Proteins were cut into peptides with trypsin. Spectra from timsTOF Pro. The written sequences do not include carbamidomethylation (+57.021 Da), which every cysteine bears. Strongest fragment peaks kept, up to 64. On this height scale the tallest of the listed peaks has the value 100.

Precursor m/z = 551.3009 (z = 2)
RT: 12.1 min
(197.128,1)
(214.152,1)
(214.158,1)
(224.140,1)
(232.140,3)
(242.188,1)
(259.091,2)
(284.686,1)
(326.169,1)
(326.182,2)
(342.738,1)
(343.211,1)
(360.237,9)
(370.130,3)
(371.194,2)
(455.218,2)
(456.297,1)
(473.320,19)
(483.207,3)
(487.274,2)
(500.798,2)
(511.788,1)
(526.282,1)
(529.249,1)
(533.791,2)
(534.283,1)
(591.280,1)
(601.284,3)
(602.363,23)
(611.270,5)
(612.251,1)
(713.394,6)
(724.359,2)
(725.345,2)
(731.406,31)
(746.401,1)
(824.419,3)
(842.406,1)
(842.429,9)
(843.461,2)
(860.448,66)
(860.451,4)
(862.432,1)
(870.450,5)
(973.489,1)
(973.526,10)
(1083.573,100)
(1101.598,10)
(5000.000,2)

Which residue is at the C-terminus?
Arginine, R.

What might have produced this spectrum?
1. QIEEEIKGR | 99%

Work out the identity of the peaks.
214.152 a2, 224.140 b2-H2O, 232.140 y2, 242.188 int. IK, 259.091 int. EE, 343.211 y3-NH3, 360.237 y3, 371.194 b3, 456.297 y4-NH3, 473.320 y4, 483.207 b4-NH3, 487.274 y8(2+), 602.363 y5, 611.270 b5-H2O, 612.251 b5-NH3, 713.394 y6-H2O, 724.359 b6-H2O, 725.345 b6-NH3, 731.406 y6, 842.429 y7-H2O, 860.448 y7, 870.450 b7, 973.526 y8, 1101.598 precursor

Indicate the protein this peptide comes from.
Thioredoxin domain-containing protein (EDS130_LOCUS7446, A0A813WPL8, Adineta ricciae), residues 68 to 76 (other genes whose proteins hold it: 2).